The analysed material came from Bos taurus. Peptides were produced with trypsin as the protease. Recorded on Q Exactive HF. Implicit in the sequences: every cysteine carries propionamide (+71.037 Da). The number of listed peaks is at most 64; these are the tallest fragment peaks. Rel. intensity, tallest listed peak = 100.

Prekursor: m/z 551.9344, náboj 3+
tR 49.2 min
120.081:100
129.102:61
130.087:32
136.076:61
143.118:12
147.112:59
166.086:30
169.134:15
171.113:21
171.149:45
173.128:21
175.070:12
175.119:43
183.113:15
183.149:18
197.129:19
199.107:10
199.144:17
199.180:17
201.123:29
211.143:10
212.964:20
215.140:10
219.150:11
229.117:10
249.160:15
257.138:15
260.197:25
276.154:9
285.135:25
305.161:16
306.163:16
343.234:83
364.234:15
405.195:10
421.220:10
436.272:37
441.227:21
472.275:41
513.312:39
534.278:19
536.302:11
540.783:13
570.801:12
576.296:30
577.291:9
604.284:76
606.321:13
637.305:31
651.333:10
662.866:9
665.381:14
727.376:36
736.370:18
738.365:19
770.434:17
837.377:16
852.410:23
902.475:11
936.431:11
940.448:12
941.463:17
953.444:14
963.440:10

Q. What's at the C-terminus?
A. That is lysine (K).

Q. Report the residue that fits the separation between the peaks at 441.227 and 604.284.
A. A gap of 163.057 fits tyrosine (Y), residue mass 163.063.

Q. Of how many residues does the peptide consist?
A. 14 residues in total.

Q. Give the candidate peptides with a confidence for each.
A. HFVGYPTNSDFELK
Confidence: high, 99%

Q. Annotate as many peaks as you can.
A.
120.081	imm. F
604.284	b5
129.102	y1-H2O
136.076	imm. Y
147.112	y1
130.087	y1-NH3
576.296	a5
260.197	y2
285.135	b2
852.410	y7
441.227	b4
738.365	y6
257.138	a2
953.444	y8
936.431	y8-NH3
536.302	y4
651.333	y5